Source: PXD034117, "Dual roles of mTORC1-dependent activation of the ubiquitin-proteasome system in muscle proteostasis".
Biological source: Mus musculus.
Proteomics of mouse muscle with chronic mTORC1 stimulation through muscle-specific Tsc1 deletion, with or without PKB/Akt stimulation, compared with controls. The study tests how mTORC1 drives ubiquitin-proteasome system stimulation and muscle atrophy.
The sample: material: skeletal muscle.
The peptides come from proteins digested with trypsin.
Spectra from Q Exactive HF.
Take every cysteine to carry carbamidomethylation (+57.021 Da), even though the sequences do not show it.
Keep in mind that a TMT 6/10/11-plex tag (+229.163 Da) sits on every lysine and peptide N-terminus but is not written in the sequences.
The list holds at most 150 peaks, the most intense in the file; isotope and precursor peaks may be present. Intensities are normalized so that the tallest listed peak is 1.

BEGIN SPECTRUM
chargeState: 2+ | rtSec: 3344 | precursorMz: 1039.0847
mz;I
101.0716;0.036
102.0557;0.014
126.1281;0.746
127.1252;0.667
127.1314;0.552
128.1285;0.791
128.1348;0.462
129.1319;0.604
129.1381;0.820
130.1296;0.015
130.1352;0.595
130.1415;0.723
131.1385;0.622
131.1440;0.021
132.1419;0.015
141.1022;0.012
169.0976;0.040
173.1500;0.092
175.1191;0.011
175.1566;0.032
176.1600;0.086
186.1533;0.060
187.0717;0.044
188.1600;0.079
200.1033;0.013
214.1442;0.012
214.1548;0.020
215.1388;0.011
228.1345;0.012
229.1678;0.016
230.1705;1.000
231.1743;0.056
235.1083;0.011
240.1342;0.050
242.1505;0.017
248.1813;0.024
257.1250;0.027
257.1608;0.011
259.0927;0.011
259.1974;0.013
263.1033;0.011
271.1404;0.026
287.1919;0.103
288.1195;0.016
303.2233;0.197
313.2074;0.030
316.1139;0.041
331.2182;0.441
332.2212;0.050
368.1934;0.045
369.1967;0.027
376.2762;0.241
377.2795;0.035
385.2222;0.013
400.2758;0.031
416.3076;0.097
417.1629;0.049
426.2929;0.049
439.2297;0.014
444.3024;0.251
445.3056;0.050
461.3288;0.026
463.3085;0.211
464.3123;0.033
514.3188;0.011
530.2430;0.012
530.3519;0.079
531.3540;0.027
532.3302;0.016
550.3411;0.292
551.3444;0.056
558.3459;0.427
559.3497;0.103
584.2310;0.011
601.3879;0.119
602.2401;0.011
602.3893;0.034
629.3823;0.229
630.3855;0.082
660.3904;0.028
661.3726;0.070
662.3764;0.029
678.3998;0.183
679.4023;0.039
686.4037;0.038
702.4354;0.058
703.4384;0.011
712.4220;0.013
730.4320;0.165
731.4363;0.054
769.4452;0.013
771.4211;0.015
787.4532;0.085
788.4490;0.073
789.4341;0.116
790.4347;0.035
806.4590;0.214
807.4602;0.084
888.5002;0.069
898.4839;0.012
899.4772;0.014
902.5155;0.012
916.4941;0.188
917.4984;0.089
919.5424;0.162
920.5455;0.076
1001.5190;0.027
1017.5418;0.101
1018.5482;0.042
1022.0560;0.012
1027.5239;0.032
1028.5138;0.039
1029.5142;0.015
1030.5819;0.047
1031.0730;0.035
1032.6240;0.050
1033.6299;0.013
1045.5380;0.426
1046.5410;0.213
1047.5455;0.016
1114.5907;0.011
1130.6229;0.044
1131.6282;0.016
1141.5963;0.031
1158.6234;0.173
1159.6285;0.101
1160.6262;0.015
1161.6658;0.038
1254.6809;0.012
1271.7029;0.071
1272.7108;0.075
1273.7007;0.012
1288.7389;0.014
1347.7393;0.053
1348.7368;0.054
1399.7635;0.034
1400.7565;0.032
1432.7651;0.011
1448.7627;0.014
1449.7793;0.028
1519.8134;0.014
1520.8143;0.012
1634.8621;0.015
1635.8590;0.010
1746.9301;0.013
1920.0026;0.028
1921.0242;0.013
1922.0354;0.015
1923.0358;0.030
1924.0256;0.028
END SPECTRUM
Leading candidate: TLNATGEEIIQQSSK (confidence 99%)
Elemental formula: C83[13C]8H155N21[15N]2O31
Share of listed intensity explained: 91%
Cleavages seen: 14 of 14
Organism: Mus musculus
Peak labels:
101.0716,Imm-Q
102.0557,Imm-E
126.1281,tag reporter
127.1252,tag reporter
127.1314,tag reporter
128.1285,tag reporter
128.1348,tag reporter
129.1319,tag reporter
129.1381,tag reporter
130.1296,tag reporter
130.1352,tag reporter
130.1415,tag reporter
131.1385,tag reporter
131.1440,tag reporter
132.1419,tag reporter 13C
187.0717,int. GE
214.1548,int. IQ-CO
228.1345,int. LN
230.1705,intact tag
231.1743,intact tag 13C
242.1505,int. IQ
257.1250,int. QQ
259.0927,int. EE
288.1195,int. TGE
303.2233,a1+
316.1139,int. GEE
331.2182,b1+
332.2212,b1+ 13C
376.2762,y1+
377.2795,y1+ 13C
416.3076,a2+
417.1629,int. TGEE
426.2929,b2-H2O+
444.3024,b2+
445.3056,b2+ 13C
463.3085,y2+
464.3123,y2+ 13C
530.3519,a3+
531.3540,a3+ 13C
532.3302,y3-H2O+
550.3411,y3+
551.3444,y3+ 13C
558.3459,b3+
559.3497,b3+ 13C
601.3879,a4+
602.3893,a4+ 13C
629.3823,b4+
630.3855,b4+ 13C
660.3904,y4-H2O+
661.3726,y4-NH3+
662.3764,y4-NH3+ 13C
678.3998,y4+
679.4023,y4+ 13C
702.4354,a5+
703.4384,a5+ 13C
712.4220,b5-H2O+
730.4320,b5+
731.4363,b5+ 13C
769.4452,b6-H2O+
787.4532,b6+
789.4341,y5-NH3+
790.4347,y5-NH3+ 13C
806.4590,y5+
807.4602,y5+ 13C
888.5002,a7+
898.4839,b7-H2O+
902.5155,y6-NH3+
916.4941,b7+
917.4984,b7+ 13C
919.5424,y6+
920.5455,y6+ 13C
1017.5418,a8+
1018.5482,a8+ 13C
1027.5239,b8-H2O+
1028.5138,b8-NH3+
1029.5142,b8-NH3+ 13C
1032.6240,y7+
1033.6299,y7+ 13C
1045.5380,b8+
1046.5410,b8+ 13C
1047.5455,b8+ 13C2
1130.6229,a9+
1131.6282,a9+ 13C
1141.5963,b9-NH3+
1158.6234,b9+
1159.6285,b9+ 13C
1160.6262,b9+ 13C2
1161.6658,y8+
1254.6809,b10-NH3+
1271.7029,b10+
1272.7108,y9-H2O+
1347.7393,y10+
1348.7368,y10+ 13C
1399.7635,b11+
1400.7565,b11+ 13C
1519.8134,y12+
1520.8143,y12+ 13C